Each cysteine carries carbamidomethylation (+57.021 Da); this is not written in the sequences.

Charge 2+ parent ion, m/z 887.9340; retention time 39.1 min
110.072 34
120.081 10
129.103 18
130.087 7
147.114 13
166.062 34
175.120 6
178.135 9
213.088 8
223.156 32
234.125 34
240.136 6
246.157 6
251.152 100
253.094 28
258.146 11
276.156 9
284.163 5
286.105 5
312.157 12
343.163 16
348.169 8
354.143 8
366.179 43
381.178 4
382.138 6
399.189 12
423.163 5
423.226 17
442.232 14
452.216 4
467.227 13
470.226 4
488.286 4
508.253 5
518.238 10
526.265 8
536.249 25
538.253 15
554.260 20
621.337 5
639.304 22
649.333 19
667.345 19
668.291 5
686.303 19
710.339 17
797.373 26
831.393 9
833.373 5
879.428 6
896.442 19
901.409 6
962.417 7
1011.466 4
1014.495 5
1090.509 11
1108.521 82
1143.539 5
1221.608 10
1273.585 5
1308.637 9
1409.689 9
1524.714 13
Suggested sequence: LHDTSLPDVSATDFEK
Reliability: almost certain
Alternatives: n/a
Modified residues: none | Chemical formula: C77H119N19O29 | Error: +6.4 ppm | Share of listed intensity explained: 76% | Cleavages seen: 15 of 15 | Protein match: Ketohexokinase (KHK, P50053) | Residues: 112-127 | Taxon: Homo sapiens | Precursor neutral mass: 1773.853 Da | Residues the ladder does not order: none
Fragment matches:
y1	147.114
y2	276.156
y3	423.226
y4	538.253
y5	639.304
y6	710.339
y7	797.373
y8	896.442
y9	1011.466
y10	1108.521
y11	1221.608
y12	1308.637
y13	1409.689
y14	1524.714
y15 2+	831.393
b2	251.152
b3	366.179
b4	467.227
b5	554.260
b6	667.345
b8	879.428
y1-H2O	129.103
y1-NH3	130.087
y2-H2O	258.146
y10-H2O	1090.509
b3-H2O	348.169
b5-H2O	536.249
b6-H2O	649.333
a2	223.156
a5	526.265
int PD	213.088
int HD	253.094
int PDV	312.157
int HDT	354.143
int PDVS	399.189
int PDVSA	470.226
imm(H)	110.072
imm(F)	120.081

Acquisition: The sample was prepared from Homo sapiens. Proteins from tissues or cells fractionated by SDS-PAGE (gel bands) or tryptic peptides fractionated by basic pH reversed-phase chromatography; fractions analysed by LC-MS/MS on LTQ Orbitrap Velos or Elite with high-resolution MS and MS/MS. The sample: clinical group: histologically normal; time: adult; material: liver; extract: basic reversed-phase peptide fractionation; method: basic reversed-phase fractionation, LTQ Orbitrap Velos; fraction: 01. Fragmentation | HCD.